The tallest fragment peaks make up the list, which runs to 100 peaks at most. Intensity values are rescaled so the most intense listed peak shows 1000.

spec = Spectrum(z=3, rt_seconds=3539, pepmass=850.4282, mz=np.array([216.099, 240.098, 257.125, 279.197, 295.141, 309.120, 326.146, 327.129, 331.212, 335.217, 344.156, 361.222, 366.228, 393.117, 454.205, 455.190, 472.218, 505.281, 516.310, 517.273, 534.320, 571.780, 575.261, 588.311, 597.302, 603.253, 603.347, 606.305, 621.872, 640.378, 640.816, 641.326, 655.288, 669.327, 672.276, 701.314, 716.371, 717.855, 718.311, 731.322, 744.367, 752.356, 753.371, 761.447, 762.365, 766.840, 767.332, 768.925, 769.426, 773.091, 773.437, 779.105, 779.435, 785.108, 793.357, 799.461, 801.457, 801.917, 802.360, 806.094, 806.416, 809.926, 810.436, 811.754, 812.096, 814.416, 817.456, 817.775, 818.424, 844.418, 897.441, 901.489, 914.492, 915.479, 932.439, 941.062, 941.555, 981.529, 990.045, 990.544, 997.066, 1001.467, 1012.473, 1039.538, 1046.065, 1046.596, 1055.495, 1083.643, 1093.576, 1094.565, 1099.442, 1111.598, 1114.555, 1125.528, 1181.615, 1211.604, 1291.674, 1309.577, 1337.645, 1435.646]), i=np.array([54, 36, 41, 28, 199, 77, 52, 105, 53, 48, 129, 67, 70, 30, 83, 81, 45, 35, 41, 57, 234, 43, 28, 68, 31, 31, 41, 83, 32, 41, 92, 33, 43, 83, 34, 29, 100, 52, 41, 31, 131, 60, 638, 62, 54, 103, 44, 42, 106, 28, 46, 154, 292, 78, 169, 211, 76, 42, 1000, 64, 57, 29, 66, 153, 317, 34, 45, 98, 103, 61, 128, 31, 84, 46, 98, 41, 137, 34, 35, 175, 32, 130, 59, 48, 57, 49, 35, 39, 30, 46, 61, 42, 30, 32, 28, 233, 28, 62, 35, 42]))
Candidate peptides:
#1 QSQQPMK[+4.0251]PIS[+79.9663]PVK[+4.0251]DPVS[+79.9663]PASQK[+4.0251] (near certain)
PTMs: a SILAC label on K7, phosphorylation on S10, a SILAC label on K13, phosphorylation on S17 and a SILAC label on K22; Monoisotopic mass: 2548.2551 Da; Precursor mass error: +3.0 ppm; Share of listed intensity explained: 25%; Bonds covered: 9 of 21; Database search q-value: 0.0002; Neutral mass: 2548.263 Da; Residues the ladder does not order: Q1-S2, P5-K13, P15-V16, P18-A19, Q21-K22
Explained peaks:
- b2, 216.099
- y2, 279.197
- b3-H2O, 326.146
- b3-NH3, 327.129
- b3, 344.156
- PMK[+4.0251] internal, 361.222
- y3, 366.228
- b4-H2O, 454.205
- b4-NH3, 455.190
- b4, 472.218
- y5-H2O, 516.310
- y5, 534.320
- y6-H3PO4, 603.347
- y12-H3PO4²⁺, 621.872
- y6, 701.314
- y8-H3PO4, 799.461
- y15-H3PO4²⁺, 810.436
- b7-H2O, 814.416
- p-H3PO4³⁺, 817.775
- p-H2O³⁺, 844.418
- y8, 897.441
- y9-H3PO4, 914.492
- y18-H3PO4²⁺, 990.544
- y9, 1012.473
- y18²⁺, 1039.538
- y10-H3PO4, 1046.596
- y19-H2O²⁺, 1094.565
- b10-H3PO4, 1111.598

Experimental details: organism=Homo sapiens. Recorded for this sample: strain: Jurkat (CD22BBz CAR clone) co-incubated with NALM6; material: cells; time: 15 min co-incubation; extract: phosphopeptides (TiO2 and Fe-NTA enrichment); fraction: high pH fraction 6. Protease used: trypsin. Acquisition: HCD on Q Exactive HF-X.